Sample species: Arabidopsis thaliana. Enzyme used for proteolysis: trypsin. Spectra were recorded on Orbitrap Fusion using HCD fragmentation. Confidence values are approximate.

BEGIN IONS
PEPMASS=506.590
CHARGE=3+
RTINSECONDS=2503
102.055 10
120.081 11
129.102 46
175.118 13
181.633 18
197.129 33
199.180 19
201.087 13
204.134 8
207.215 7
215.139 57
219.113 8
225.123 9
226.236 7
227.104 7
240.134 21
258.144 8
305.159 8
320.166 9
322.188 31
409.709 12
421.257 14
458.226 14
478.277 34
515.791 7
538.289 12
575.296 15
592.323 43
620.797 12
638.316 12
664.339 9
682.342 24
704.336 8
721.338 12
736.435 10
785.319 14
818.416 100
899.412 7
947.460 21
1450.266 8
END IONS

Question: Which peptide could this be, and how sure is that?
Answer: ELAEKEPENGVFR
Match confidence: 0.99

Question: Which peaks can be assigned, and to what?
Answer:
818.416 y(7)
215.139 a(2)
592.323 y(5)
478.277 y(4)
322.188 y(2)
682.342 b(6)-H2O
947.460 y(8)
240.134 EK-H2O internal
575.296 y(5)-NH3
458.226 AEKE internal
421.257 y(3)
175.118 y(1)
201.087 AE internal
409.709 y(7)^2
538.289 y(9)^2
638.316 y(11)^2
120.081 immonium F
102.055 a(1)
225.123 b(2)-H2O
704.336 y(6)-NH3
258.144 EK internal
305.159 y(2)-NH3
227.104 EP internal

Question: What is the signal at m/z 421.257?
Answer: The m/z 421.257 peak is y(3), meaning the last 3 residues (VFR), charge 1+.

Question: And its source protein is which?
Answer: Putative DUF21 domain-containing protein At3g13070, chloroplastic (CBSDUFCH1, Q9LK65), residues 192 to 204 (not unique: other genes encoding it, 5).

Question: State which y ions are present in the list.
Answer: y1, y2, y3, y4, y5, y7, y8, y9 and y11.